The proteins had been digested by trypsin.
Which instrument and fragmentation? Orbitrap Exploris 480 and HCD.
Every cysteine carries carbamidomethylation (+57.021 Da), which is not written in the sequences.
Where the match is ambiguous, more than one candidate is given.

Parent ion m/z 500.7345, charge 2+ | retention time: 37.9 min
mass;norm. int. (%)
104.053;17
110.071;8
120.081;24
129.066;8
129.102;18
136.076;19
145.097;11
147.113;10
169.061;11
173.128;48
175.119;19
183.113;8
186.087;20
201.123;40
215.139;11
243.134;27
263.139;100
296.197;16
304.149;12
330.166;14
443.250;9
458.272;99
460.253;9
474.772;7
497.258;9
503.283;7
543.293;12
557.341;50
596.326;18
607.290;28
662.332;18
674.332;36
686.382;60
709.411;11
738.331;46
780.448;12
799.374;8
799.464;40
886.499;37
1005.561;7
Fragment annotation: y2 = 263.14; b4 = 460.25; b5 = 607.29; b5^2 = 304.15; b6 = 738.33; b5-CH4SO = 543.29; b6-CH4SO = 674.33; M immonium = 104.05; F immonium = 120.08; Y immonium = 136.08
Top hit: KPYAM[+15.9949]MPF - possible
Observed mass: 999.454 Da